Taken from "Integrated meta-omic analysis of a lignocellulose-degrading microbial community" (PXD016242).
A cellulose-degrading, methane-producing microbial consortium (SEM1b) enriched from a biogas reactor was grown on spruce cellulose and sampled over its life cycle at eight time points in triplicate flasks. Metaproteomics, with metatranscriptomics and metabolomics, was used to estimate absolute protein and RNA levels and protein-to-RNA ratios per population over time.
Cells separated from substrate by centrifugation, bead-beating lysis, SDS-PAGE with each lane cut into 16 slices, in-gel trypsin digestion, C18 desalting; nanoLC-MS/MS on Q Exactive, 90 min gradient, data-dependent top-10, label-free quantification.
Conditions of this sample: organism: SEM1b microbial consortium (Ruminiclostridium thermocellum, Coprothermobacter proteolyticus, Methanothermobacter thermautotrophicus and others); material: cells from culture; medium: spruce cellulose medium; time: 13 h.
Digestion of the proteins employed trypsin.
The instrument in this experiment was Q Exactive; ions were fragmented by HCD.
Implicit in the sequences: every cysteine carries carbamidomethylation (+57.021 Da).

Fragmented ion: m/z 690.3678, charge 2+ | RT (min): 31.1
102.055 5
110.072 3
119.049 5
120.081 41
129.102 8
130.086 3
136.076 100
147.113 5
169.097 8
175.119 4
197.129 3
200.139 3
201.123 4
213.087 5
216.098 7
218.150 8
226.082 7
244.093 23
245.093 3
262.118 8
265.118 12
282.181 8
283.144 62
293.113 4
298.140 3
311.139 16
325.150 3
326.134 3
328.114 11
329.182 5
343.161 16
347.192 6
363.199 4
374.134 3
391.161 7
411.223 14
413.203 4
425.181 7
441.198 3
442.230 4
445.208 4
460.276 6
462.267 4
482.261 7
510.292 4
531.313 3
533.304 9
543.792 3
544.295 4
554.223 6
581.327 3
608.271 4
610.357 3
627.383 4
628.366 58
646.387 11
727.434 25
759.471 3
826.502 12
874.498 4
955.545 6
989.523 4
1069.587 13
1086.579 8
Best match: YFNEVVPALQ[Deamidated]AK
Conf.: almost certain
PTMs: deamidation on Q10
Calculated mass: 1378.7133 Da
Observed mass: 1378.721 Da
Order not shown by the fragments: Y1-F2
Fragment annotation:
102.055 5 immonium E
110.072 3 unassigned
119.049 5 unassigned
120.081 41 immonium F
129.102 8 y1-H2O
130.086 3 y1-NH3
136.076 100 immonium Y
147.113 5 y1
169.097 8 int. PA
175.119 4 unassigned
197.129 3 int. VP
200.139 3 y2-H2O
201.123 4 y2-NH3
213.087 5 unassigned
216.098 7 int. NE-CO
218.150 8 y2
226.082 7 int. NE-H2O
244.093 23 int. NE
245.093 3 unassigned
262.118 8 int. FN
265.118 12 unassigned
282.181 8 int. PAL
283.144 62 a2
293.113 4 unassigned
298.140 3 unassigned
311.139 16 b2
325.150 3 int. NEV-H2O
326.134 3 unassigned
328.114 11 unassigned
329.182 5 y3-H2O
343.161 16 int. NEV
347.192 6 y3
363.199 4 unassigned
374.134 3 unassigned
391.161 7 int. FNE
411.223 14 int. PALQ[Deamidated]
413.203 4 unassigned
425.181 7 b3
441.198 3 unassigned
442.230 4 int. NEVV
445.208 4 unassigned
460.276 6 y4
462.267 4 unassigned
482.261 7 int. PALQ[Deamidated]A
510.292 4 unassigned
531.313 3 y5
533.304 9 unassigned
543.792 3 unassigned
544.295 4 unassigned
554.223 6 b4
581.327 3 unassigned
608.271 4 unassigned
610.357 3 unassigned
627.383 4 unassigned
628.366 58 y6
646.387 11 unassigned
727.434 25 y7
759.471 3 unassigned
826.502 12 y8
874.498 4 unassigned
955.545 6 y9
989.523 4 unassigned
1069.587 13 y10
1086.579 8 unassigned